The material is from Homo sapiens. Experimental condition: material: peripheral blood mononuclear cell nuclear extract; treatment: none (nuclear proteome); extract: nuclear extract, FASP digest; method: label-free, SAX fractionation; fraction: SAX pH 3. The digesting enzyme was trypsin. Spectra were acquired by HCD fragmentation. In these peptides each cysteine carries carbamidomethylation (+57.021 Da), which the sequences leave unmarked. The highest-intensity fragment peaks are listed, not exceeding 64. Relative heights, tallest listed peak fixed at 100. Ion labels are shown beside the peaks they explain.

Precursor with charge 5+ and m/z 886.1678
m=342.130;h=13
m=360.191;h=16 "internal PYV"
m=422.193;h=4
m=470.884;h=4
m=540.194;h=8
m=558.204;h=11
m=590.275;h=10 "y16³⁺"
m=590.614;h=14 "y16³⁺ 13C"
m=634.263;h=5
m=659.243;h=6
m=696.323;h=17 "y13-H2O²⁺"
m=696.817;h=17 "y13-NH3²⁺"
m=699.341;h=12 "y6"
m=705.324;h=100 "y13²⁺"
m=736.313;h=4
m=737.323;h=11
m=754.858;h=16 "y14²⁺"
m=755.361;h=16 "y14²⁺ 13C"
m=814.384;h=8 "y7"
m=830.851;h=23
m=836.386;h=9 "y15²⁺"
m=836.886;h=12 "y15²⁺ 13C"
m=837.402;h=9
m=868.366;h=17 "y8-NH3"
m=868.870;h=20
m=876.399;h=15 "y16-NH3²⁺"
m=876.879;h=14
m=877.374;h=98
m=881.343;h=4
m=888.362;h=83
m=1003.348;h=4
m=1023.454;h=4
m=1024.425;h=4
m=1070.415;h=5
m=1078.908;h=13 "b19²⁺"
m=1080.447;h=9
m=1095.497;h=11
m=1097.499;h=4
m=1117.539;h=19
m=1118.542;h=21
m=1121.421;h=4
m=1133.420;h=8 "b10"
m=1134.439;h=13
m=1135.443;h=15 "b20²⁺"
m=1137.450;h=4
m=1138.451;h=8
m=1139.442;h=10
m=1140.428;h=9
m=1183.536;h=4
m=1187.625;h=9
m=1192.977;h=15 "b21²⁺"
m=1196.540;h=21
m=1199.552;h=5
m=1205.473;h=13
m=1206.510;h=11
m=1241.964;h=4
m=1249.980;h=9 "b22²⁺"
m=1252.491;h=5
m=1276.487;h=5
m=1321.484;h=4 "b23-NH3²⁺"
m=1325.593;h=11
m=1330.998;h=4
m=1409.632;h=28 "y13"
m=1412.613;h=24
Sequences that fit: {"IGDTCDNNQDIDEDGHQNN(deam)LDNCPYVPNANQADHDKDGK": 0.30, "IGDTCDNNQDIDEDGHQN(deam)NLDNCPYVPNANQADHDKDGK": 0.25, "IGDTCDNNQDIDEDGHQ(deam)NNLDNCPYVPNANQADHDKDGK": 0.20}
Positional isomers that this scan does not fully resolve.
Measured neutral mass: 4425.803 Da